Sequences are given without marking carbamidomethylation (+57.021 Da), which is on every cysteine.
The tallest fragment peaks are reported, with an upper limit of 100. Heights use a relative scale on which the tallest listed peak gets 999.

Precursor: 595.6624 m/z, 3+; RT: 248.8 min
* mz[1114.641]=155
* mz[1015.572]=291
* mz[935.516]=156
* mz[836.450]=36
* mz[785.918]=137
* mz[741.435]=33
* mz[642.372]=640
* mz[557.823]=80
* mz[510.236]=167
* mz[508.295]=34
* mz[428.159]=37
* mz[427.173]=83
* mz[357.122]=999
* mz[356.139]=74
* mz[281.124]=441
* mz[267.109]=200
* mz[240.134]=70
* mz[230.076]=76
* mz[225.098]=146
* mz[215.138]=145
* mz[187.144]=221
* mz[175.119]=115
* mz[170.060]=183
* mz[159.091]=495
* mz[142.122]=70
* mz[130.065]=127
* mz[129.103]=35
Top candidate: LTNDNLVDELEKLIR - 90%
PTMs: none
Chemical formula: C77H133N21O27
Theoretical neutral mass: 1783.9680 Da
Share of listed intensity explained: 23%
Backbone bonds with an ion: 5 of 14
Taxon: Pseudomonas putida
Measured neutral mass: 1783.965 Da
Order not fixed by the main ion series: N3-L6, D8-I14
Fragment assignments:
175.119: y1
1015.572: y8
508.295: y8++
1114.641: y9
557.823: y9++
785.918: y13++
836.450: y14++
215.138: b2
187.144: a2

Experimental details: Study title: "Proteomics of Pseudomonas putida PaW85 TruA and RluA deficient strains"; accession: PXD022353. The sample was obtained from Pseudomonas putida KT2440. Recorded for this sample: strain: PaW85 (KT2440 isogenic); material: whole cells; genotype: rluA deletion; medium: M9 glucose + casamino acids; time: mid-log phase. Protease used: trypsin. Mass spectrometer: LTQ Orbitrap XL.